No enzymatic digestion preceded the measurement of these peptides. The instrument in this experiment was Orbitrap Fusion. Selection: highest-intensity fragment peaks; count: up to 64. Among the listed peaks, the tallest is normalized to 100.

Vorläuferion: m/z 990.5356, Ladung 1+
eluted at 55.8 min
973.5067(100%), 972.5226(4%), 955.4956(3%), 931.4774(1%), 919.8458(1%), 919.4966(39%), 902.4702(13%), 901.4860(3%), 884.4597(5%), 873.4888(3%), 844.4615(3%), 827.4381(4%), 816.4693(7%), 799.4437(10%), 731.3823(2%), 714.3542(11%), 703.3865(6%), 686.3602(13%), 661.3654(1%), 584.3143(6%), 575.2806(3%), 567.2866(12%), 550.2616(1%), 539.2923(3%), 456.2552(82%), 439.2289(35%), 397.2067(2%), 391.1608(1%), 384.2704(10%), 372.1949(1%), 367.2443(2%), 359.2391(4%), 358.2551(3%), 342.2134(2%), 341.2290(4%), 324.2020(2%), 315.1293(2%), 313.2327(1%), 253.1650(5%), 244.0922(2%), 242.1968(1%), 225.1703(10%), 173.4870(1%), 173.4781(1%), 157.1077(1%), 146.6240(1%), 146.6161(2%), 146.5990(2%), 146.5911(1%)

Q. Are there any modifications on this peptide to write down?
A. Modifications to report: none.

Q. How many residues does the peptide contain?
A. Its length is 9 residues.

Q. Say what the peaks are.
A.
| m/z | ion |
|---|---|
| 341.2290 | b3 +RIA |
| 456.2552 | b4 +D |
| 584.3143 | b5 +Q |
| 731.3823 | b6 +F |
| 844.4615 | b7 +L |
| 901.4860 | b8 +G |
| 439.2289 | b4-NH3 |
| 567.2866 | b5-NH3 |
| 714.3542 | b6-NH3 |
| 827.4381 | b7-NH3 |
| 884.4597 | b8-NH3 |
| 242.1968 | a2 |
| 313.2327 | a3 |
| 703.3865 | a6 |
| 816.4693 | a7 |
| 873.4888 | a8 |
| 972.5226 | p-H2O |
| 973.5067 | p-NH3 |
| 244.0922 | internal-DQ |
| 315.1293 | internal-ADQ |
| 391.1608 | internal-DQF |

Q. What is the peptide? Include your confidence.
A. RIADQFLGA
Chance of being right: 99%

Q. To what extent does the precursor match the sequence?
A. The mass error is -1.1 ppm, as the calculated m/z is 990.5367.